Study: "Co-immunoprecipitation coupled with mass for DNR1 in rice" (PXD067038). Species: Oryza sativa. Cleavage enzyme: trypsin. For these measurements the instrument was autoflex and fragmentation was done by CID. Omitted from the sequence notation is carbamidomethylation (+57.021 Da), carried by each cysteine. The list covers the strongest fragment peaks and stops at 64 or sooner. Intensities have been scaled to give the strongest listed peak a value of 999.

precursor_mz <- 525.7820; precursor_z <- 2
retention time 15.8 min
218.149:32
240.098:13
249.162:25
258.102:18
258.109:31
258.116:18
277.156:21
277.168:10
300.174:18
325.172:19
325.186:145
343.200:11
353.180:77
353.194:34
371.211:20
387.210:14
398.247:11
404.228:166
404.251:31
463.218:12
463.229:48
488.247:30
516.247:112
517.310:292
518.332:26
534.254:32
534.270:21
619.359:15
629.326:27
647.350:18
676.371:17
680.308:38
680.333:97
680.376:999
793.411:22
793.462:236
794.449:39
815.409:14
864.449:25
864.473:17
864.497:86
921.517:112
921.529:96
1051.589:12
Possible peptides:
#1 EGAIYLWAK 0.99
Modifications: none
Chemical formula: C51H75N11O13
Calculated mass: 1049.5546 Da
Mass error: -4.9 ppm
Matched intensity: 73%
Bonds covered: 7 of 8
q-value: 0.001
Order not shown by the fragments: A8-K9
Explained peaks:
218.149  y2
240.098  b3-18
249.162  internal IY-28
258.109  b3
277.156  internal IY
353.180  b4-18
404.228  y3
516.247  b5-18
517.310  y4
534.254  b5
534.270  internal YLWA
629.326  b6-18
680.376  y5
793.462  y6
815.409  b7-18
864.497  y7
921.517  y8